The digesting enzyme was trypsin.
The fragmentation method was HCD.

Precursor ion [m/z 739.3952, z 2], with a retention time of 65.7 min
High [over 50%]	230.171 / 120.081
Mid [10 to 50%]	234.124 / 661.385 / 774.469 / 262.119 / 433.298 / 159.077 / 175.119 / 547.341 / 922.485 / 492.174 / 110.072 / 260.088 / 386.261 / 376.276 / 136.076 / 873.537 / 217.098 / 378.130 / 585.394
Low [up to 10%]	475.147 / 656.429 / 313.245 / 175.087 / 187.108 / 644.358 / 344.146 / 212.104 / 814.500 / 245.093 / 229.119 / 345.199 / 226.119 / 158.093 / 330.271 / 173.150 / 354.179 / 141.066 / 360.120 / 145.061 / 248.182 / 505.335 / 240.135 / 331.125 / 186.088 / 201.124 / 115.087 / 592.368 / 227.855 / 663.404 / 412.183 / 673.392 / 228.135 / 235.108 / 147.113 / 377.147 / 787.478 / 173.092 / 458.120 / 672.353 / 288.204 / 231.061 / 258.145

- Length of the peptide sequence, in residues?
  Its length is 11 residues.

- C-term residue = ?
  Lysine, written K.

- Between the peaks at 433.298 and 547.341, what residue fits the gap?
  The spacing of 114.043 matches asparagine (N), whose residue mass is 114.043.

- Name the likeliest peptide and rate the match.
  1) NFDDLVINNGK(tmt) | near certain, 99%

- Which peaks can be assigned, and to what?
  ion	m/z
y1	376.276
y2	433.298
y3	547.341
y4	661.385
y5	774.469
y6	873.537
b2	262.119
b3	377.147
b4	492.174
y4-NH3	644.358
b2-NH3	245.093
b3-NH3	360.120
b4-NH3	475.147
a2	234.124
int(DDL)	344.146
int(FDD)	378.130
imm(F)	120.081
cleaved tag	230.171